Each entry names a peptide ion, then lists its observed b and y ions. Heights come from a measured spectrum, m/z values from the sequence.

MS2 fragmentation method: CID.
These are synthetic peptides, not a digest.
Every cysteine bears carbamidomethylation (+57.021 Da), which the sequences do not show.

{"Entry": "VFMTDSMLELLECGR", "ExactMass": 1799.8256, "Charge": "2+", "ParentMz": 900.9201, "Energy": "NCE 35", "peakList": {"378.18": [2, "b(3)"], "392.17": [37, "y(3)"], "438.72": [5, "y(7)(2+)"], "479.23": [9, "b(4)"], "495.26": [9, "y(8)(2+)"], "521.21": [100, "y(4)"], "560.78": [3, "y(9)(2+)"], "594.26": [8, "b(5)"], "604.29": [6, "y(10)(2+)"], "634.30": [66, "y(5)"], "661.81": [8, "y(11)(2+)"], "681.29": [10, "b(6)"], "712.33": [17, "y(12)(2+)"], "747.38": [51, "y(6)"], "777.85": [22, "y(13)(2+)"], "812.33": [28, "b(7)"], "851.39": [11, "y(14)(2+)"], "876.42": [69, "y(7)"], "925.42": [19, "b(8)"], "989.51": [54, "y(8)"], "1054.46": [32, "b(9)"], "1120.55": [23, "y(9)"], "1167.54": [29, "b(10)"], "1207.58": [25, "y(10)"], "1280.63": [37, "b(11)"], "1322.61": [10, "y(11)"], "1409.67": [21, "b(12)"], "1423.66": [14, "y(12)"], "1554.70": [7, "y(13)"], "1569.70": [6, "b(13)"], "1626.72": [8, "b(14)"]}}

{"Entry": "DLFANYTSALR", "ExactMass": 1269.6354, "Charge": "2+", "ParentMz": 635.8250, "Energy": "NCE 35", "peakList": {"229.12": [14, "b(2)"], "288.20": [11, "y(2)"], "359.24": [13, "y(3)"], "376.19": [33, "b(3)"], "446.27": [35, "y(4)"], "447.22": [27, "b(4)"], "448.24": [3, "y(8)(2+)"], "521.77": [100, "y(9)(2+)"], "547.32": [62, "y(5)"], "561.27": [17, "b(5)"], "578.31": [2, "y(10)(2+)"], "710.38": [38, "y(6)"], "724.33": [27, "b(6)"], "824.43": [63, "y(7)"], "825.38": [22, "b(7)"], "895.46": [80, "y(8)"], "912.41": [5, "b(8)"], "983.45": [8, "b(9)"], "1042.53": [41, "y(9)"], "1096.53": [20, "b(10)"]}}

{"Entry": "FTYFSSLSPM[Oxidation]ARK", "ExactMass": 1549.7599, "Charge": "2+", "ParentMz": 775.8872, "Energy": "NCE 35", "peakList": {"412.19": [11, "b(3)"], "496.76": [6, "y(9)(2+)"], "559.26": [6, "b(4)"], "570.30": [22, "y(10)(2+)"], "618.34": [72, "y(5)"], "646.29": [6, "b(5)"], "651.83": [39, "y(11)(2+)"], "702.83": [11, "b(12)(2+)"], "705.37": [100, "y(6)"], "733.32": [6, "b(6)"], "818.46": [33, "y(7)"], "846.40": [6, "b(7)"], "905.49": [50, "y(8)"], "933.44": [6, "b(8)"], "992.52": [78, "y(9)"], "1139.59": [22, "y(10)"], "1302.65": [6, "y(11)"]}}

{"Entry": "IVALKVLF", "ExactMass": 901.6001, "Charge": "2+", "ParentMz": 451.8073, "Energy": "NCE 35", "peakList": {"166.09": [4, "y(1)"], "213.16": [36, "b(2)"], "279.17": [1, "y(2)"], "284.20": [5, "b(3)"], "369.27": [2, "b(7)(2+)"], "395.27": [2, "y(7)(2+)"], "397.28": [2, "b(4)"], "506.33": [5, "y(4)"], "525.38": [2, "b(5)"], "619.42": [7, "y(5)"], "624.44": [2, "b(6)"], "690.45": [100, "y(6)"], "737.53": [9, "b(7)"], "789.52": [3, "y(7)"]}}

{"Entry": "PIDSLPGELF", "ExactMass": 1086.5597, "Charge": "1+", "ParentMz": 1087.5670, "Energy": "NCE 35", "peakList": {"326.17": [5, "b(3)"], "413.20": [2, "b(4)"], "526.29": [7, "b(5)"], "562.29": [100, "y(5)"], "623.34": [2, "b(6)"], "675.37": [5, "y(6)"], "809.40": [15, "b(8)"], "877.43": [1, "y(8)"], "922.49": [29, "b(9)"]}}

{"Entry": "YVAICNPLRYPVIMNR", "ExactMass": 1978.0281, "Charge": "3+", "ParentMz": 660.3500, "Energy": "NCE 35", "peakList": {"263.14": [6, "b(2)"], "334.18": [3, "b(3)"], "365.21": [1, "y(6)(2+)"], "420.20": [1, "y(3)"], "447.26": [3, "b(4)"], "524.79": [9, "y(8)(2+)"], "533.29": [3, "y(4)"], "544.29": [6, "b(9)(2+)"], "607.29": [3, "b(5)"], "625.82": [5, "b(10)(2+)"], "629.86": [6, "y(10)(2+)"], "632.35": [14, "y(5)"], "674.35": [1, "b(11)(2+)"], "686.88": [3, "y(11)(2+)"], "723.88": [2, "b(12)(2+)"], "729.41": [5, "y(6)"], "766.89": [13, "y(12)(2+)"], "780.42": [2, "b(13)(2+)"], "823.44": [12, "y(13)(2+)"], "858.96": [100, "y(14)(2+)"], "892.47": [3, "y(7)"], "902.97": [4, "b(15)(2+)"], "908.49": [2, "y(15)(2+)"]}}

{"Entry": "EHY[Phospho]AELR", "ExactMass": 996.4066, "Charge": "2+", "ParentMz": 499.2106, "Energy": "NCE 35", "peakList": {"175.12": [28, "y(1)"], "244.65": [4, "y(4)(2+)"], "267.11": [10, "b(2)"], "288.20": [98, "y(2)"], "291.09": [3, "b(4)(2+)"], "355.61": [3, "b(5)(2+)"], "366.16": [2, "y(5)(2+)"], "412.15": [100, "b(6)(2+)"], "417.25": [11, "y(3)"], "434.69": [33, "y(6)(2+)"], "488.28": [9, "y(4)"], "510.14": [5, "b(3)"], "581.18": [4, "b(4)"], "710.22": [24, "b(5)"], "731.31": [53, "y(5)"], "823.30": [17, "b(6)"], "868.37": [3, "y(6)"]}}

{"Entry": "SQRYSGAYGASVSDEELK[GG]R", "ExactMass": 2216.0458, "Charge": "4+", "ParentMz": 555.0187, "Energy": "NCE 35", "peakList": {"175.12": [3, "y(1)"], "216.10": [2, "b(2)"], "311.65": [1, "b(5)(2+)"], "330.20": [1, "y(4)(2+)"], "340.16": [1, "b(6)(2+)"], "372.20": [2, "b(3)"], "375.68": [14, "b(7)(2+)"], "392.87": [2, "y(9)(3+)"], "394.72": [3, "y(5)(2+)"], "416.55": [3, "y(10)(3+)"], "417.26": [9, "y(2)"], "435.55": [2, "y(11)(3+)"], "452.23": [6, "y(6)(2+)"], "457.21": [29, "b(8)(2+)"], "485.72": [12, "b(9)(2+)"], "489.91": [63, "y(12)(3+)"], "495.75": [16, "y(7)(2+)"], "513.59": [6, "y(13)(3+)"], "521.24": [18, "b(10)(2+)"], "530.34": [11, "y(3)"], "532.59": [5, "y(14)(3+)"], "535.26": [9, "b(4)"], "545.28": [9, "y(8)(2+)"], "564.76": [3, "b(11)(2+)"], "588.80": [44, "y(9)(2+)"], "614.29": [2, "b(12)(2+)"], "615.96": [5, "y(16)(3+)"], "622.29": [4, "b(5)"], "624.31": [31, "y(10)(2+)"], "652.83": [100, "y(11)(2+)"], "657.81": [3, "b(13)(2+)"], "659.38": [7, "y(4)"], "667.99": [19, "y(17)(3+)"], "679.32": [5, "b(6)"], "681.65": [1, "b(18)(3+)"], "710.68": [3, "y(18)(3+)"], "715.32": [5, "b(14)(2+)"], "734.36": [65, "y(12)(2+)"], "750.35": [31, "b(7)"], "769.88": [3, "y(13)(2+)"], "779.84": [3, "b(15)(2+)"], "788.43": [4, "y(5)"], "798.39": [6, "y(14)(2+)"], "841.90": [2, "y(15)(2+)"], "844.36": [3, "b(16)(2+)"], "903.45": [3, "y(6)"], "913.42": [5, "b(8)"], "970.44": [1, "b(9)"], "990.49": [6, "y(7)"]}}

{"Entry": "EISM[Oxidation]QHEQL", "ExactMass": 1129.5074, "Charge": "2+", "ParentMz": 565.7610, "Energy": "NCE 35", "peakList": {"243.13": [16, "b(2)"], "260.16": [9, "y(2)"], "263.63": [7, "y(4)(2+)"], "330.17": [5, "b(3)"], "389.20": [6, "y(3)"], "401.18": [11, "y(6)(2+)"], "436.18": [60, "b(7)(2+)"], "444.70": [100, "y(7)(2+)"], "477.20": [9, "b(4)"], "500.21": [72, "b(8)(2+)"], "501.24": [85, "y(8)(2+)"], "526.26": [28, "y(4)"], "605.26": [1, "b(5)"], "654.32": [23, "y(5)"], "742.32": [6, "b(6)"], "801.36": [11, "y(6)"], "871.36": [13, "b(7)"], "888.39": [59, "y(7)"], "999.42": [6, "b(8)"], "1001.47": [2, "y(8)"]}}